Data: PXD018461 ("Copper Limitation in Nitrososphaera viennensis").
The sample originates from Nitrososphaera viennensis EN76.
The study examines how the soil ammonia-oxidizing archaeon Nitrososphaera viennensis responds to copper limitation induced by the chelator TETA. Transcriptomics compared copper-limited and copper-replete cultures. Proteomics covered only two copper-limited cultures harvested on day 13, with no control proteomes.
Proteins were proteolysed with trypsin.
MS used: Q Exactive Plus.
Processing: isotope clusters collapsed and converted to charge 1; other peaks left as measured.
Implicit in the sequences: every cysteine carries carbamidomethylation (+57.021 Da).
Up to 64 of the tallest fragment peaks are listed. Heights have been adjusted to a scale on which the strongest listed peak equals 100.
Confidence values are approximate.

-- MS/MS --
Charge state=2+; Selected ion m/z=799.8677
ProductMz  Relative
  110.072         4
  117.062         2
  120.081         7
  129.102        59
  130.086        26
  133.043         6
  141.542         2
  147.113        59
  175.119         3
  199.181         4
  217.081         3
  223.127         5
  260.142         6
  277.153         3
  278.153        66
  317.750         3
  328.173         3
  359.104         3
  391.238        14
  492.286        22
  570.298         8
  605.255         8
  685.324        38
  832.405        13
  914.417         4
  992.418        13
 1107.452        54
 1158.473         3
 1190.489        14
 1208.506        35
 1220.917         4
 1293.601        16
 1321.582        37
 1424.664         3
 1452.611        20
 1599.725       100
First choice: NGRIEDFCDTLMK, confident, 99%
Matched intensity: 76%
Bonds covered: 10 of 12
Neutral mass: 1597.721 Da
Stretches of unproven order: N1-R3
Peak identities:
120.08	imm F
129.10	y1-H2O
130.09	y1-NH3
133.04	imm C(cam)
147.11	y1
217.08	int. DT
260.14	y2-H2O
278.15	y2
328.17	b3
391.24	y3
492.29	y4
570.30	b5
685.32	b6
832.41	b7
914.42	y7
992.42	b8
1107.45	b9
1158.47	y9
1190.49	b10-H2O
1208.51	b10
1321.58	b11
1452.61	b12